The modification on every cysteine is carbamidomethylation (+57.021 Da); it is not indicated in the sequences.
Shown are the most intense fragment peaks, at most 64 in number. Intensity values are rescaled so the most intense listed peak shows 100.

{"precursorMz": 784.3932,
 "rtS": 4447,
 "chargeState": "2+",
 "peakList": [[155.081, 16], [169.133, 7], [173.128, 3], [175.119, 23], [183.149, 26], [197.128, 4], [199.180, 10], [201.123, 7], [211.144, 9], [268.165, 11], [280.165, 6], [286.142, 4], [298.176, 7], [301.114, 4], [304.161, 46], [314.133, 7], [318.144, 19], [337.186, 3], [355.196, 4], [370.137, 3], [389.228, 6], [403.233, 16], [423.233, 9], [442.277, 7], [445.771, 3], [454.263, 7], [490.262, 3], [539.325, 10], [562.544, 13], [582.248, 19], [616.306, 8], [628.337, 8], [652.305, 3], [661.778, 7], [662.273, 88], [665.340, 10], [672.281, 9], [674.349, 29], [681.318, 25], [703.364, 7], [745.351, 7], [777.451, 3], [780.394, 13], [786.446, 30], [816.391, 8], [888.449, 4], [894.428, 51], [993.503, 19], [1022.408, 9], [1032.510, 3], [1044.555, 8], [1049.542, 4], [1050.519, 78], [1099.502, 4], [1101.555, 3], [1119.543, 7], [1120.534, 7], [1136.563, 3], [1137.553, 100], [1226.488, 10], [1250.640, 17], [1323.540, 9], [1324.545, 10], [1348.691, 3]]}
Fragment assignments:
| m/z | ion |
|---|---|
| 155.081 | GP internal |
| 173.128 | LS-28 internal |
| 175.119 | y1 |
| 183.149 | PL-28 internal |
| 201.123 | LS internal |
| 211.144 | PL internal |
| 268.165 | GPL internal |
| 280.165 | PLS-18 internal |
| 298.176 | PLS internal |
| 304.161 | y2 |
| 318.144 | b3 |
| 355.196 | GPLS internal |
| 454.263 | PLSGV internal |
| 582.248 | y4 |
| 665.340 | y12-18^2 |
| 674.349 | b7 |
| 681.318 | y5 |
| 780.394 | y6 |
| 894.428 | y7 |
| 993.503 | y8 |
| 1032.510 | y9-18 |
| 1050.519 | y9 |
| 1119.543 | y10-18 |
| 1120.534 | y10-17 |
| 1137.553 | y10 |
| 1250.640 | y11 |
Top candidate: YGPLSGVNVVYDQ(deam)R (prob. 99%)
Calculated monoisotopic mass: 1566.7678 Da
Mass error: +2.6 ppm
Taxon: Homo sapiens
Measured neutral mass: 1566.772 Da

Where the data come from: Source organism: Homo sapiens. Recorded for this sample: strain: NB4; material: cells; medium: RPMI-1640; method: label-free nanoLC-MS/MS, Q Exactive, Top10 HCD. The proteins were cleaved with trypsin. Note that fragmentation was by HCD.